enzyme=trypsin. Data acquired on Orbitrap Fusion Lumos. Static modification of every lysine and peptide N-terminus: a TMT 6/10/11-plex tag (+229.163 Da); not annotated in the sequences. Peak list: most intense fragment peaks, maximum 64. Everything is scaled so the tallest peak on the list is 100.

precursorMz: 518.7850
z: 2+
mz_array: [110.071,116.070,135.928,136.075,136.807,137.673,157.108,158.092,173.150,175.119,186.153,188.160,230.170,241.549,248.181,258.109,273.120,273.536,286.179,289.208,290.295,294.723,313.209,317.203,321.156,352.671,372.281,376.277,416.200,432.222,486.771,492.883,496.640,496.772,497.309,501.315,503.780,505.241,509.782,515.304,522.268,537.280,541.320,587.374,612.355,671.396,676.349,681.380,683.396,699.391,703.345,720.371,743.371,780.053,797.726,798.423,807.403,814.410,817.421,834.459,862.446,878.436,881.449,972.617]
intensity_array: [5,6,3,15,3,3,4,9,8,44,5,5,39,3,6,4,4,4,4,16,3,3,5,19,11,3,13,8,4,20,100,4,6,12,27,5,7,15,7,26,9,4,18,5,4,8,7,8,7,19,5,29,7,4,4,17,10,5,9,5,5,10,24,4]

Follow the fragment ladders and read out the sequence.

Neutral mass 1035.555 Da (precursor m/z 518.7850, 2+).

Reading from the C-terminal end, the y series starts at water plus a proton (19.018):
y1 175.119: +156.101 = R
y? 522.268: +347.149 = a stretch that the mass alone does not identify
y? 720.371: +198.103 = possibly P + T (order not shown)
From the final y ion to the full peptide (MH+): 316.19 = S with the terminal +229.16

The b ions, taken from the N-terminus, build up from a proton (1.007):
b1 317.203: +316.196 = S with the terminal +229.16
b3 515.304: +198.101 = possibly P + T (order not shown)
b4 612.355: +97.051 = P
b5 699.391: +87.036 = S
b6 862.446: +163.055 = Y
Remaining mass between the last b ion and MH+ - H2O: 156.11 = R

From these steps alone: S<gap 198.101>PSYR.

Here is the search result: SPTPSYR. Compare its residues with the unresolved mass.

The gap of 198.101 is PT, calculated 198.100.
The peptide's calculated mass is 1035.555 Da.

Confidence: 85%
Annotation:
* 175.119 = y(1)
* 522.268 = y(4)
* 720.371 = y(6)
* 317.203 = b(1)
* 515.304 = b(3)
* 612.355 = b(4)
* 699.391 = b(5)
* 862.446 = b(6)
* 157.108 = y(1)-H2O
* 158.092 = y(1)-NH3
* 321.156 = y(2)-NH3
* 505.241 = y(4)-NH3
* 703.345 = y(6)-NH3
* 681.380 = b(5)-H2O
* 289.208 = a(1)
* 671.396 = a(5)
* 834.459 = a(6)
* 509.782 = precursor-H2O++
* 136.075 = immonium Y
* 230.170 = whole tag